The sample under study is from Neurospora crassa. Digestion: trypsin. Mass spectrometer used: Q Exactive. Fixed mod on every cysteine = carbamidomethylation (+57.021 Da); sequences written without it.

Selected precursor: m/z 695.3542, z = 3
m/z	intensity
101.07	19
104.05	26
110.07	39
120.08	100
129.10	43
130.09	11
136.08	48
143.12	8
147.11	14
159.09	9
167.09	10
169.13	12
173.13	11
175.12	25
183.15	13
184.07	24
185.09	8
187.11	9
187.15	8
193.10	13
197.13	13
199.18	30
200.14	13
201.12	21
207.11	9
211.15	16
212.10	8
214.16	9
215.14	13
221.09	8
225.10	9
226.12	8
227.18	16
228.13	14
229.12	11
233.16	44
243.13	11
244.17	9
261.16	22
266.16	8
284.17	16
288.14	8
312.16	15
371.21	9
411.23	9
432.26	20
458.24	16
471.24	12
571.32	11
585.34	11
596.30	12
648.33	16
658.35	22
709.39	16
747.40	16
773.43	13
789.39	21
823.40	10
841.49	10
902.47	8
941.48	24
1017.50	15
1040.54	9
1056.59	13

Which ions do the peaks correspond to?
m/z 147.11: y1 +K
m/z 284.17: y2 +H
m/z 371.21: y3 +S
m/z 458.24: y4 +S
m/z 571.32: y5 +I
m/z 658.35: y6 +S
m/z 789.39: y7 +M
m/z 902.47: y8 +L
m/z 1017.50: y9 +D
m/z 211.15: b2 +IP
m/z 709.39: b7
m/z 129.10: y1-H2O
m/z 130.09: y1-NH3
m/z 266.16: y2-H2O
m/z 823.40: b8-NH3
m/z 183.15: a2
m/z 312.16: PVD internal
m/z 411.23: PVDV internal
m/z 596.30: PVDVNA internal
m/z 104.05: Imm-M
m/z 110.07: Imm-H

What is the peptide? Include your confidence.
IPVDVNAMNIDLMSISSHK
Estimated probability: 99%
Competing matches: -

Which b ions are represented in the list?
b2 and b7.

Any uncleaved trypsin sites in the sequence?
Zero.

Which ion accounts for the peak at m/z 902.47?
m/z 902.47, ion y8, the last 8 residues (LMSISSHK), charge 1+.